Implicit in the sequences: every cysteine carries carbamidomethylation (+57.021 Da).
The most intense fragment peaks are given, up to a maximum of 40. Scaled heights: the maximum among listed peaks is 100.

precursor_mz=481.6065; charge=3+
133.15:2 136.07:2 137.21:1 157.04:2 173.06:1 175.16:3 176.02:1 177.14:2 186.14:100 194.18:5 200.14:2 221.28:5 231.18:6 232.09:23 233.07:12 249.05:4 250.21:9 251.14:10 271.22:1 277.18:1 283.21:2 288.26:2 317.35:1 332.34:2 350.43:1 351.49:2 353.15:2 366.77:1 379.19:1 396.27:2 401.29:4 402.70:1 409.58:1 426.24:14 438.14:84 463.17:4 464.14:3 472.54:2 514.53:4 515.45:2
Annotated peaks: y1 at 175.16 | a2 at 221.28 | b2-H2O at 231.18 | b2-NH3 at 232.09 | b2 at 249.05 | y3 at 401.29 | y4 at 514.53 | y4 M+1 at 515.45
Proposed sequence: TFFYLEQLILR 90%
Mods: none
Error: +0.5 ppm
Cleavages seen: 4 of 10
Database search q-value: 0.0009

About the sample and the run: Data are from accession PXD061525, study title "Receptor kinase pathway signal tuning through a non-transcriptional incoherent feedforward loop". Sample species: Arabidopsis thaliana. Conditions of this sample: treatment: mock; material: seedlings; time: 2 h treatment; extract: anti-GFP immunoprecipitate, MAKR5 gel band 60-100 kDa. For digestion, trypsin was used. Instrument for these spectra: Orbitrap Fusion. Fragment masses are of low resolution, good to about 0.5 m/z.